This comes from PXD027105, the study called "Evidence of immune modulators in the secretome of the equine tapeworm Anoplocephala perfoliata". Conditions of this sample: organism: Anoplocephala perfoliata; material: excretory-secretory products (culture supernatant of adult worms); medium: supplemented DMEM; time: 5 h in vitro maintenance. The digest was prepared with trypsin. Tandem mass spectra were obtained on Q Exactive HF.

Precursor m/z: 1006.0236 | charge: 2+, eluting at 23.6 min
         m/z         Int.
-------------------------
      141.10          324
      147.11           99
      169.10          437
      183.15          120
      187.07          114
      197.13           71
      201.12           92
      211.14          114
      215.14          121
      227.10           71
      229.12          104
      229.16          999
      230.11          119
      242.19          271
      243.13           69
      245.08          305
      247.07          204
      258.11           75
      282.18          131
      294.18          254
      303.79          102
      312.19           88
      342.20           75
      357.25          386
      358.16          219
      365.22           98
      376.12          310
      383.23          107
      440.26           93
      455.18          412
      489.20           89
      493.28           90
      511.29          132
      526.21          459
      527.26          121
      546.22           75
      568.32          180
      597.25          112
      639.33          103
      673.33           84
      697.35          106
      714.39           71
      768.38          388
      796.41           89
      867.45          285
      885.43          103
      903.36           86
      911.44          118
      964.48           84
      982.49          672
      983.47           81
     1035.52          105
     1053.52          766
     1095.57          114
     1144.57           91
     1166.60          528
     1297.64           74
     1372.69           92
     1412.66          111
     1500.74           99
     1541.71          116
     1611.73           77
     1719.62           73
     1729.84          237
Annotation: 141.10 -> a2, 169.10 -> b2, 187.07 -> internal-DA, 197.13 -> internal-LT-H2O, 201.12 -> internal-EV-CO, 211.14 -> y2-H2O, 215.14 -> internal-LT, 229.12 -> internal-EV, 229.16 -> y2, 230.11 -> internal-TQ, 242.19 -> internal-LK, 243.13 -> internal-EL, 245.08 -> internal-DE, 247.07 -> internal-MD, 258.11 -> internal-QE, 282.18 -> b3, 357.25 -> y3, 365.22 -> b4-H2O, 376.12 -> internal-MDE, 383.23 -> b4, 489.20 -> internal-LMDE, 493.28 -> b5-H2O, 511.29 -> b5, 714.39 -> y6, 768.38 -> b7, 867.45 -> b8, 964.48 -> b9-H2O, 982.49 -> b9, 1035.52 -> b10-H2O, 1053.52 -> b10, 1144.57 -> y10, 1166.60 -> b11, 1297.64 -> b12, 1372.69 -> y12, 1412.66 -> b13, 1500.74 -> y13, 1541.71 -> b14, 1729.84 -> y15
Proposed sequence: PALTQQEVDALMDELKPL
Assignment confidence: 40%
Lower-ranked matches: APLTQQEVDALMDELKPL (35%); anything else (25%)
These differ by one swap of neighbours.
Observed mass: 2010.033 Da